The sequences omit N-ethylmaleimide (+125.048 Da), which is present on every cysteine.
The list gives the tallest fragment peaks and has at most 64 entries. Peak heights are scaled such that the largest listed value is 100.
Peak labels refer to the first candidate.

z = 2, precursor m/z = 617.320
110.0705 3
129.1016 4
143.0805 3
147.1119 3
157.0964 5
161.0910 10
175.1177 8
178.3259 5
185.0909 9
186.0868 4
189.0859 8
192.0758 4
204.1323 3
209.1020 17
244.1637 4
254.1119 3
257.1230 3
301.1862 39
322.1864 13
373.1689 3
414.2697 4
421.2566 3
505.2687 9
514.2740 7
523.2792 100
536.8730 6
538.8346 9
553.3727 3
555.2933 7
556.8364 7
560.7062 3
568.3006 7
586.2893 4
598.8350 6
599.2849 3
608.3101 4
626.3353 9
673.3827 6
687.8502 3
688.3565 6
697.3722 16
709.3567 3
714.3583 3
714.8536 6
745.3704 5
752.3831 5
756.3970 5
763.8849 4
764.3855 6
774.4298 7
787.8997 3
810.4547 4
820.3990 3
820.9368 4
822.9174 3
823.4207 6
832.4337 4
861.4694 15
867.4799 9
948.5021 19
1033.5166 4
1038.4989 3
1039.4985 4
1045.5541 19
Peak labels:
ion	m/z
y1+ +K	147.1119
y2+ +G	204.1323
y3+ +P	301.1862
y4+ +L	414.2697
y7+ +STA	673.3827
y8+ +T	774.4298
y9+ +S	861.4694
y10+ +S	948.5021
y11+ +P	1045.5541
y11++	523.2792
b2+ +TS	189.0859
b4+ +PS	373.1689
y1-H2O+	129.1016
y11-H2O++	514.2740
a2+	161.0910
parent-H2O++	608.3101
int. SP-CO	157.0964
int. SP	185.0909
Leading candidate: TSPSSTSTALPGK [confident, 99%]
Modified residues: none
Molecular formula: C51H88N14O21
Intensity explained: 51%
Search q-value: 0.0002
Neutral mass: 1232.625 Da

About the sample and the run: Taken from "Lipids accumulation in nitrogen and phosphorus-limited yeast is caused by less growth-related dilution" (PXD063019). The study's record names Yarrowia lipolytica and Rhodotorula toruloides. The sample: strain: IFO0880; material: cells; method: label-free data-dependent acquisition, Orbitrap Fusion Lumos. Peptides were produced with trypsin as the protease. Fragmentation: HCD.